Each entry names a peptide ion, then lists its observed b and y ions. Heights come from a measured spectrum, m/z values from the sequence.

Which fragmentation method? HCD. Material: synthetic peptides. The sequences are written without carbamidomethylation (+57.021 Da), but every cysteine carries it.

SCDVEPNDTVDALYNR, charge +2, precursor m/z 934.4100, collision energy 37
175.119 13 y1
248.070 37 b2
289.162 8 y2
363.097 100 b3
452.225 15 y3
462.165 9 b4
565.309 10 y4
591.208 2 b5
636.346 77 y5
639.310 2 y11^2
751.373 19 y6
850.442 9 y7
951.489 30 y8
1066.516 10 y9
1180.559 8 y10
1277.612 81 y11
1406.655 11 y12
1505.723 2 y13
1620.750 2 y14

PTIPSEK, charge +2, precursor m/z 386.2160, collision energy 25
147.113 11 y1
199.108 32 b2
230.624 1 y4^2
276.155 4 y2
287.166 1 y5^2
312.192 7 b3
363.187 6 y3
460.240 100 y4
496.277 1 b5
573.324 47 y5
625.319 2 b6
674.372 64 y6

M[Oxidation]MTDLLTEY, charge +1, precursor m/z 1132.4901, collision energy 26
279.083 20 b2
311.124 2 y2
380.131 13 b3
412.171 7 y3
495.158 58 b4
525.255 5 y4
608.242 100 b5
638.340 4 y5
721.326 81 b6
753.367 1 y6
822.374 43 b7
854.414 3 y7
951.416 31 b8

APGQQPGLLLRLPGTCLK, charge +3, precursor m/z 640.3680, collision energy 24
147.113 6 y1
169.097 16 b2
226.119 4 b3
260.197 4 y2
354.177 17 b4
482.236 22 b5
529.313 2 y9^2
566.335 2 b11^2
578.297 2 y5
585.855 5 y10^2
622.877 6 b12^2
670.908 4 y12^2
671.404 2 b13^2
675.349 4 y6
719.434 100 y13^2
749.394 2 b8
783.463 43 y14^2
830.454 8 b16^2
847.493 10 y15^2
876.003 67 y16^2
886.996 7 b17^2
924.530 5 y17^2

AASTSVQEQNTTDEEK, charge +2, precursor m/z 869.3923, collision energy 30
143.081 26 b2
147.113 12 y1
230.114 19 b3
276.155 16 y2
331.161 7 b4
405.198 13 y3
418.193 12 b5
517.262 8 b6
520.225 25 y4
611.265 9 y10^2
621.273 30 y5
645.320 4 b7
660.799 3 y11^2
704.315 5 y12^2
722.320 27 y6
754.839 4 y13^2
774.363 7 b8
798.355 3 y14^2
833.874 2 y15^2
836.363 48 y7
902.421 3 b9
964.422 38 y8
1016.464 2 b10
1093.464 83 y9
1117.512 2 b11
1221.523 100 y10
1320.591 43 y11
1407.623 45 y12
1508.671 7 y13
1595.703 6 y14

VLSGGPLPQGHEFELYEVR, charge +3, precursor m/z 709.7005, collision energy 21
175.119 1 y1
213.160 38 b2
274.187 2 y2
300.192 6 b3
357.213 1 b4
403.230 1 y3
414.235 4 b5
566.293 1 y4
586.807 1 b12^2
611.299 1 y9^2
639.809 1 y10^2
679.377 1 y5
724.862 1 b14^2
752.365 13 y12^2
781.404 1 b15^2
808.420 1 y6
857.433 13 y14^2
885.944 8 y15^2
914.455 16 y16^2
927.457 1 b17^2
955.488 1 y7
957.971 100 y17^2
1014.513 6 y18^2
1084.531 1 y8
1503.723 1 y12
1713.859 1 y14

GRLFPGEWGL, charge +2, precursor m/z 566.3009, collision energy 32
132.102 16 y1
189.123 27 y2
214.130 3 b2
286.171 1 b5^2
314.682 1 b6^2
327.214 4 b3
375.203 8 y3
379.203 2 b7^2
472.243 3 b8^2
474.282 29 b4
500.754 9 b9^2
571.335 2 b5
628.357 11 b6
658.320 9 y6
757.399 100 b7
943.478 21 b8
1000.500 20 b9

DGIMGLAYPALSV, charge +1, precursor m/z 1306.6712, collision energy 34
205.118 7 y2
286.140 18 b3
318.202 13 y3
389.239 3 y4
417.180 9 b4
474.202 17 b5
486.292 100 y5
587.286 21 b6
649.356 38 y6
658.323 40 b7
821.386 11 b8
918.439 1 b9
989.476 2 b10
1102.560 1 b11

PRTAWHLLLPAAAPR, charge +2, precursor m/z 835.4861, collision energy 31
175.119 63 y1
254.161 93 b2
272.172 66 y2
343.209 18 y3
355.209 16 b3
414.246 17 y4
426.246 15 b4
431.738 16 b7^2
488.280 44 b8^2
529.827 10 y10^2
544.822 58 b9^2
582.336 100 y6
628.867 78 b11^2
664.385 35 b12^2
695.420 59 y7
699.904 52 b13^2
749.384 30 b6
786.960 16 y14^2
808.504 71 y8
862.468 21 b7
921.588 76 y9
975.552 28 b8
1058.647 88 y10
1088.636 78 b9
1244.726 37 y11
1315.763 30 y12
1398.800 64 b13
1416.811 74 y13
1495.853 11 b14

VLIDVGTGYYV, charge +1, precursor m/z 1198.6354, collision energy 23
597.361 19 b6
659.304 43 y6
698.408 29 b7
755.430 17 b8
758.372 20 y7
873.399 23 y8
918.493 100 b9
1081.556 52 b10

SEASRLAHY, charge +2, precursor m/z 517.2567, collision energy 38
182.081 9 y1
217.082 31 b2
266.130 1 b5^2
288.119 3 b3
319.140 26 y2
322.672 1 b6^2
358.190 1 b7^2
373.701 1 y6^2
375.151 1 b4
390.177 4 y3
409.219 6 y7^2
426.720 10 b8^2
473.741 4 y8^2
503.261 3 y4
531.252 22 b5
644.336 18 b6
659.362 2 y5
715.373 100 b7
746.394 14 y6
817.432 46 y7
852.432 14 b8
946.474 5 y8

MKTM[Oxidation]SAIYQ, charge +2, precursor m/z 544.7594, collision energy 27
147.076 100 y1
260.143 4 b2
310.140 86 y2
390.193 2 b7^2
471.725 2 b8^2
508.226 3 b4
581.293 2 y5
595.258 3 b5
666.295 13 b6
779.379 68 b7
829.376 7 y7
942.442 47 b8
957.471 2 y8

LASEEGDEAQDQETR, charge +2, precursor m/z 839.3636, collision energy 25
175.119 12 y1
185.128 30 b2
272.160 18 b3
276.167 24 y2
401.203 15 b4
405.209 20 y3
530.246 20 b5
533.268 27 y4
587.267 4 b6
639.266 17 y11^2
648.295 49 y5
702.294 15 b7
703.787 8 y12^2
747.303 63 y13^2
776.353 46 y6
782.822 18 y14^2
831.337 26 b8
847.390 64 y7
902.374 11 b9
976.433 40 y8
1030.432 7 b10
1091.460 29 y9
1145.459 5 b11
1148.481 100 y10
1273.518 5 b12
1277.524 48 y11
1402.560 4 b13
1406.567 10 y12
1493.599 19 y13